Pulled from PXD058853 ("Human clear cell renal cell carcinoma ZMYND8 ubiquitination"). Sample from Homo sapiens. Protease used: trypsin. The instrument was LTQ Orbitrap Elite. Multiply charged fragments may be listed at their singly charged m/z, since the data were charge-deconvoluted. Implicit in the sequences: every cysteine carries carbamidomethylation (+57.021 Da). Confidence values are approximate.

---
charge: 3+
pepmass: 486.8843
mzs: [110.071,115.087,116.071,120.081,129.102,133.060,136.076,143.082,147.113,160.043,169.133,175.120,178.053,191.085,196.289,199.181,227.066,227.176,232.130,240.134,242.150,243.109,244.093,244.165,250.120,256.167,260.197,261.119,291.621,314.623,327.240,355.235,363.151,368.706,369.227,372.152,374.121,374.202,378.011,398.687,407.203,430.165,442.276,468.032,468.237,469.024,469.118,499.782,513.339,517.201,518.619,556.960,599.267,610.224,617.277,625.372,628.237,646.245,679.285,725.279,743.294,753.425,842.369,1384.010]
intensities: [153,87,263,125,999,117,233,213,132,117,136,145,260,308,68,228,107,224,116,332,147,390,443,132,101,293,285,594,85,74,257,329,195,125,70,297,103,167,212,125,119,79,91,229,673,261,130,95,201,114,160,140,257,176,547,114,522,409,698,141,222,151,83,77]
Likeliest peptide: EYHSEPVEDEKP (0.99)
Precursor mass error: +0.0 ppm | Intensity explained: 28% | Bond coverage: 7 of 11 | Protein match: Probable ATP-dependent RNA helicase DDX6 (DDX6, P26196) | Residues: 472-483 | Precursor neutral mass: 1457.631 Da
Identified fragments: y_1 = 116.071; y_2 = 244.165; y_5 = 617.277; y_7^2+ = 407.203; b_3 = 430.165; b_4 = 517.201; b_5 = 646.245; b_6 = 743.294; b_6^2+ = 372.152; b_7 = 842.369; y_5-H2O = 599.267; y_7-NH3^2+ = 398.687; b_5-H2O = 628.237; b_5-H2O^2+ = 314.623; b_6-H2O = 725.279; b_6-H2O^2+ = 363.151; internal EDE = 374.121; imm(H) = 110.071; imm(Y) = 136.076